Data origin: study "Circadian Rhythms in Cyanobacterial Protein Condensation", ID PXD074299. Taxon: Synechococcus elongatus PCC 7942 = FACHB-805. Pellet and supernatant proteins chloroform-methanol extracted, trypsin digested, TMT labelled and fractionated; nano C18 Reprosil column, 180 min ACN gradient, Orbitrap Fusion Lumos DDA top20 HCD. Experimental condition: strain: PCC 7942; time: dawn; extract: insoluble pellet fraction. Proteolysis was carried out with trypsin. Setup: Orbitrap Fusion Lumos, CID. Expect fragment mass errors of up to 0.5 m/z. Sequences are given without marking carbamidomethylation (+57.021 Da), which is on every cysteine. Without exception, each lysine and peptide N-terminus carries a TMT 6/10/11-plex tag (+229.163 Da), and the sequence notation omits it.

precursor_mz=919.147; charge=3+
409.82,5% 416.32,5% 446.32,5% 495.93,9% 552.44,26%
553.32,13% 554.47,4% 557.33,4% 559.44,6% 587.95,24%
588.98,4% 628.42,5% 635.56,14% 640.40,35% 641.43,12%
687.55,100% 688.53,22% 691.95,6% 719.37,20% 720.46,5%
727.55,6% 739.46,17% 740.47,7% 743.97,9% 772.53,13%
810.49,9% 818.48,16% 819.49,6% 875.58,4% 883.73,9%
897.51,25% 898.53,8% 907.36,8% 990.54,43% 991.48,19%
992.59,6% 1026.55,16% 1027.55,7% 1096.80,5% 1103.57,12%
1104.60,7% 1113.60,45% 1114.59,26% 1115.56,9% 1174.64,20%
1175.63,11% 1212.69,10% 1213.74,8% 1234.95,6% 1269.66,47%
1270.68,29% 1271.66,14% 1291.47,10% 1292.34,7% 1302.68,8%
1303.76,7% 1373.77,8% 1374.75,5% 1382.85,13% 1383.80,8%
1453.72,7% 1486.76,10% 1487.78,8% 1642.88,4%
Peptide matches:
#1 SELCVGDLAQAIGVSESAVSHQLR | high
Modified residues: only the fixed ones | Theoretical neutral mass: 2754.4173 Da | Matched intensity: 91% | Bond coverage: 22 of 23 | Protein match: Transcriptional repressor SmtB (smtB, P30340) | Position in protein: 58-81 | Protein's organism: Synechococcus elongatus | Measured neutral mass: 2754.419 Da | Order not shown by the fragments: S1-E2
Labelled peaks:
409.82,5%[b5++] 416.32,5%[y3] 446.32,5%[b2] 495.93,9%[b7++] 552.44,26%[b8++]
553.32,13%[y4] 554.47,4%[y4 iso1] 557.33,4%[y10++] 559.44,6%[b3] 587.95,24%[b9++]
588.98,4%[unassigned] 628.42,5%[unassigned] 635.56,14%[y12++] 640.40,35%[y5] 641.43,12%[y5 iso1]
687.55,100%[b11++] 688.53,22%[unassigned] 691.95,6%[y13++] 719.37,20%[b4] 720.46,5%[b4 iso1]
727.55,6%[y14++] 739.46,17%[y6] 740.47,7%[y6 iso1] 743.97,9%[b12++] 772.53,13%[b13++]
810.49,9%[y7] 818.48,16%[b5] 819.49,6%[b5 iso1] 875.58,4%[b6] 883.73,9%[y17++]
897.51,25%[y8] 898.53,8%[y8 iso1] 907.36,8%[unassigned] 990.54,43%[b7] 991.48,19%[b7 iso1]
992.59,6%[unassigned] 1026.55,16%[y9] 1027.55,7%[y9 iso1] 1096.80,5%[unassigned] 1103.57,12%[b8]
1104.60,7%[b8 iso1] 1113.60,45%[y10] 1114.59,26%[y10 iso1] 1115.56,9%[unassigned] 1174.64,20%[b9]
1175.63,11%[b9 iso1] 1212.69,10%[y11] 1213.74,8%[y11 iso1] 1234.95,6%[b22++] 1269.66,47%[y12]
1270.68,29%[y12 iso1] 1271.66,14%[unassigned] 1291.47,10%[b23++] 1292.34,7%[unassigned] 1302.68,8%[b10]
1303.76,7%[b10 iso1] 1373.77,8%[b11] 1374.75,5%[b11 iso1] 1382.85,13%[y13] 1383.80,8%[y13 iso1]
1453.72,7%[y14] 1486.76,10%[b12] 1487.78,8%[b12 iso1] 1642.88,4%[b14]